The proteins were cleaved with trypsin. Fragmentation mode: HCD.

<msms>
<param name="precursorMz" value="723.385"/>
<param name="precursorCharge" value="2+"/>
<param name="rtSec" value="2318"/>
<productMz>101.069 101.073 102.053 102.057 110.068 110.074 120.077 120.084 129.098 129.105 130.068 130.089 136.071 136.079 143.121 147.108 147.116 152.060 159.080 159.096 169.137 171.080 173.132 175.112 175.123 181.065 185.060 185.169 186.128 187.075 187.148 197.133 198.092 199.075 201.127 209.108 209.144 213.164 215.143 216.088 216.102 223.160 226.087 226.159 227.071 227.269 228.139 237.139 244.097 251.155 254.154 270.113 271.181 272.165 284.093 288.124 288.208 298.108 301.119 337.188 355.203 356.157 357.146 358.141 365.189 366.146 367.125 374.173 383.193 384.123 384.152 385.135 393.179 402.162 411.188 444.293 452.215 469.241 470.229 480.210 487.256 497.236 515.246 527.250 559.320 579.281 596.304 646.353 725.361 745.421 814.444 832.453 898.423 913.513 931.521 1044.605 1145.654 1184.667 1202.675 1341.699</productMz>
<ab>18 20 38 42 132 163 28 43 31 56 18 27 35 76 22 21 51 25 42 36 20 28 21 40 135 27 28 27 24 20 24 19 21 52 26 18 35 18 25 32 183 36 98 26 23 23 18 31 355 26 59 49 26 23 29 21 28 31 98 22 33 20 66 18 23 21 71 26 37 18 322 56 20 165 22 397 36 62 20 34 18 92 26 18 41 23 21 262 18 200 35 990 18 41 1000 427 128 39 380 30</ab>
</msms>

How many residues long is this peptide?
It has 14 residues.

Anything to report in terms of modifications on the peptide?
No.

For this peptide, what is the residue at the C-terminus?
Arginine, R.

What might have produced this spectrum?
NEGTIVSVSDGVIR
Reliability: near certain, 99%

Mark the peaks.
931.52 → y9
832.45 → y8
1044.61 → y10
444.29 → y4
1202.68 → y12
384.15 → b4-H2O
646.35 → y6
745.42 → y7
402.16 → b4
1145.65 → y11
497.24 → b5-H2O
385.14 → b4-NH3
559.32 → y5
913.51 → y9-H2O
1184.67 → y12-H2O
814.44 → y8-H2O
515.25 → b5
596.30 → b6-H2O